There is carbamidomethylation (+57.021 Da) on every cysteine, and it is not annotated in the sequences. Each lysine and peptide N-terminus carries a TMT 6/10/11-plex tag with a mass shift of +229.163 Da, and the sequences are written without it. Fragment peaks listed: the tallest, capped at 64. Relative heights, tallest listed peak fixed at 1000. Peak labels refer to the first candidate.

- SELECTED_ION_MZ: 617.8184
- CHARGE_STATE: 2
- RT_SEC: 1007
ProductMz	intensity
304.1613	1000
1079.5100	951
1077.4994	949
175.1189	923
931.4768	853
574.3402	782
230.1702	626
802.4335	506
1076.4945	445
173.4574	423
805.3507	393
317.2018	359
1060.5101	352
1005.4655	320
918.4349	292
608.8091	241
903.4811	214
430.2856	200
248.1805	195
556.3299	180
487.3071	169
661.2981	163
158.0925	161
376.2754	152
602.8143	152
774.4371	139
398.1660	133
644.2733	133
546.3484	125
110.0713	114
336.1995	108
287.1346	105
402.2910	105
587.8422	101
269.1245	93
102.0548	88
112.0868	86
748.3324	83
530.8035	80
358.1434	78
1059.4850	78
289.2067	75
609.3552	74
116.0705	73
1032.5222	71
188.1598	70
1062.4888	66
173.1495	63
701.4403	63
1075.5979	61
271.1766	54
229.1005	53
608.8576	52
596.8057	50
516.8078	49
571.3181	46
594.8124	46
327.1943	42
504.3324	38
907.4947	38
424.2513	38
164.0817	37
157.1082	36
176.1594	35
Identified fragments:
175.1189  y1 +R
304.1613  y2 +E
661.2981  y5 +PME
748.3324  y6 +S
805.3507  y7 +G
918.4349  y8 +I
317.2018  b1 +S
430.2856  b2 +I
487.3071  b3 +G
574.3402  b4 +S
802.4335  b6 +PM
931.4768  b7 +E
1060.5101  b8 +E
157.1082  y1-H2O
158.0925  y1-NH3
287.1346  y2-NH3
644.2733  y5-NH3
556.3299  b4-H2O
289.2067  a1
402.2910  a2
546.3484  a4
774.4371  a6
903.4811  a7
1032.5222  a8
608.8091  prec-H2O^2
229.1005  int. PM
358.1434  int. PME
102.0548  immonium E
112.0868  immonium R-NH3
230.1702  whole tag
Proposed peptide: SIGSPMEER (99%)
Molecular formula: C48[13C]4H88N13[15N]O18S | Precursor error: -0.3 ppm | Backbone bonds with an ion: 7 of 8 | Protein match: Intraflagellar transport protein 74 homolog (IFT74, Q96LB3) | Protein positions: 297-305 | Species: Homo sapiens | Measured neutral mass: 1233.622 Da

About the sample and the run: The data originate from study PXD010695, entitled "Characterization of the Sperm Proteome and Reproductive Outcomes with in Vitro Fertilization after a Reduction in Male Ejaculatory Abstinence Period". Sample from Homo sapiens. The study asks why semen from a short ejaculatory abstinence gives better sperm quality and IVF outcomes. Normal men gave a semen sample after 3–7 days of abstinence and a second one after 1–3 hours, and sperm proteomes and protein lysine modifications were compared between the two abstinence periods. Conditions of this sample: material: sperm from semen; clinical group: normal. The peptides result from digestion with trypsin. Fragmentation: HCD; instrument: Orbitrap Fusion.